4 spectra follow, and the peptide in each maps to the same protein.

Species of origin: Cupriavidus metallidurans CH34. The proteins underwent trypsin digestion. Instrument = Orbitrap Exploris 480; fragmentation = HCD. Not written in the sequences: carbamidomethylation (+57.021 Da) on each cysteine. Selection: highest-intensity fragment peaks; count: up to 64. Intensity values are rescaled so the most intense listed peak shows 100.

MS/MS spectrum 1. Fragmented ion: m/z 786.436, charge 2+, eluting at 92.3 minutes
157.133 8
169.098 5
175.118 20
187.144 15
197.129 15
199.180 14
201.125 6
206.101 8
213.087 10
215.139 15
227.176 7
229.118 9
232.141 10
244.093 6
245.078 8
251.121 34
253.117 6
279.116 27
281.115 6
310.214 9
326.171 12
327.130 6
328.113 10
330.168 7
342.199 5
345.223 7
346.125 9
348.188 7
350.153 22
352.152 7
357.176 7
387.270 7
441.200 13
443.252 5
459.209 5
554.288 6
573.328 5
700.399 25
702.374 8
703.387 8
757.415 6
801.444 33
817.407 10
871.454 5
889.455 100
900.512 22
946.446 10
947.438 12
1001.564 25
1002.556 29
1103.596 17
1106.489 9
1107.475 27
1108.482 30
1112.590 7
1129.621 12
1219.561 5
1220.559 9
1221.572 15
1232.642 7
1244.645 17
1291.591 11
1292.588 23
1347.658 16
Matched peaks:
175.118: y1 +R
387.270: y3 +IV
700.399: y6 +PTD
801.444: y7 +T
900.512: y8 +V
1001.564: y9 +T
1129.621: y10 +Q
1244.645: y11 +D
215.139: b2 +LT
443.252: b4 +LD
1112.590: y10-NH3
197.129: b2-H2O
310.214: b3-H2O
187.144: a2
330.168: int(TLD)
357.176: int(LDQ)
Candidate sequences: {"LTLDQTVTPTDIVR": "99%"}
Apparently also in the isolation window: MFALCEDEEVIGR/2 at m/z 784.86, with y2 232.141, b2 279.116, y3 345.223, b3 350.153, y6 702.374, y7 817.407, y8 946.446, y10 1219.561

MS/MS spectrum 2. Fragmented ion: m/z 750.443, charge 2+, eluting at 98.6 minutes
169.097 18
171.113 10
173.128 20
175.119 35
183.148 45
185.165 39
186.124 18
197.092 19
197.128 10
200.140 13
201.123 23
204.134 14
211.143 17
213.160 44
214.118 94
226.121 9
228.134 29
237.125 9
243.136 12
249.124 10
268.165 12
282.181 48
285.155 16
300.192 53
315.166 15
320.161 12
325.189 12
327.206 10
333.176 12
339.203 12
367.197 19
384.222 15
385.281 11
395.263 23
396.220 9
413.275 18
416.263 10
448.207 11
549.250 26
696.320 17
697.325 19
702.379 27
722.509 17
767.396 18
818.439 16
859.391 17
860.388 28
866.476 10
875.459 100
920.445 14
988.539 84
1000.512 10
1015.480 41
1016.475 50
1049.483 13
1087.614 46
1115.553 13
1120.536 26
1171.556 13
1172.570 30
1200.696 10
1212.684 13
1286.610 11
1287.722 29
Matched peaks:
175.119: y1 +R
416.263: y3 +QI
818.439: y7
875.459: y8 +G
988.539: y9 +I
1087.614: y10 +V
1200.696: y11 +I
1287.722: y12 +S
213.160: b2 +LV
300.192: b3 +S
413.275: b4 +I
1212.684: b12
282.181: b3-H2O
395.263: b4-H2O
185.165: a2
385.281: a4
Candidate sequences: {"LVSIVIGTATEQIR": "99%"}
Apparently also in the isolation window: VNLGVGVYFTDEGK/2 at m/z 749.38, with y2 204.134, b2 214.118, y3 333.176, b4 384.222, y4 448.207, y5 549.250, y6 696.320, y11 1171.556

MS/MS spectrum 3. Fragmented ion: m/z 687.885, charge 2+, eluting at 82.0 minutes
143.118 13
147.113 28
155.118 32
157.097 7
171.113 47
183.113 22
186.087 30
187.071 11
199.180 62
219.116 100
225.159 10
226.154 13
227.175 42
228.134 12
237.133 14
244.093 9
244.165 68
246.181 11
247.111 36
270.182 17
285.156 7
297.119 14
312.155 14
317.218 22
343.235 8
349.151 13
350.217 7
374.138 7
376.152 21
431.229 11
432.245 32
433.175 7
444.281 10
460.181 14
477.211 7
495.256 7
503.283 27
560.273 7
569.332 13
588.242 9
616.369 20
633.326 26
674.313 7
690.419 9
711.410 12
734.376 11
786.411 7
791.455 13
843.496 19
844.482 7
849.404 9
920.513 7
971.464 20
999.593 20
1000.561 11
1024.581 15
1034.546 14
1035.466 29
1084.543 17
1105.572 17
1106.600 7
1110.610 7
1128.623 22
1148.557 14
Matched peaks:
147.113: y1 +K
244.165: y2 +P
343.235: y3 +V
444.281: y4 +T
690.419: y6 +FV
920.513: y8 +ET
1034.546: y9 +N
171.113: b2 +IG
270.182: b3 +V
226.154: y2-H2O
143.118: a2
228.134: int(GVA)
285.156: int(VAN)
Candidate sequences: {"IGVANETFVTVPK": "99%"}

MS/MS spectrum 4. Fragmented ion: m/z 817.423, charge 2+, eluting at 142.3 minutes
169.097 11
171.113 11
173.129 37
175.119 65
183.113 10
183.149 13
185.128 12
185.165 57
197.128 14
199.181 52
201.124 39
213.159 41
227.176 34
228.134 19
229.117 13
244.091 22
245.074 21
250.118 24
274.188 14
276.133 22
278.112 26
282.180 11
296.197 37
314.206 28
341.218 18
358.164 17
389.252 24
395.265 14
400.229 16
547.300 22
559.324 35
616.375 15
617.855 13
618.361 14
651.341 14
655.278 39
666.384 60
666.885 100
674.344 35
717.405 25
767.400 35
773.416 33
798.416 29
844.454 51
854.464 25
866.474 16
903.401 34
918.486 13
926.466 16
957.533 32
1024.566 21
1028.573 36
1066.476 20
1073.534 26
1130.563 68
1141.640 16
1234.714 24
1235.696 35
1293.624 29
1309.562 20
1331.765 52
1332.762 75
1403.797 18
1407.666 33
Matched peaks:
175.119: y1 +R
389.252: y3 +TL
651.341: y5 +FD
798.416: y6 +F
926.466: y7 +Q
1073.534: y8 +F
1293.624: y10 +YG
1407.666: y11 +N
227.176: b2 +IL
341.218: b3 +N
1130.563: b9
199.181: a2
Candidate sequences: {"ILNYGFQFFDTLR": "99%"}
Apparently also in the isolation window: LVTVLDEFQAPPIGIHAVFPQR/3 at m/z 816.45, with b2 213.159, b3 314.206, y3 400.229, y4 547.300, y6 717.405, y7 854.464, y9 1024.566

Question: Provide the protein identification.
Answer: serine-type D-Ala-D-Ala carboxypeptidase (dac, Q1LRW5).

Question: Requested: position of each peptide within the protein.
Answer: LTLDQTVTPTDIVR (87-100), LVSIVIGTATEQIR (261-274), ILNYGFQFFDTLR (281-293), IGVANETFVTVPK (316-328).

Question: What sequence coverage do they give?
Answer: They cover 14% of the protein, 54 of its 397 residues.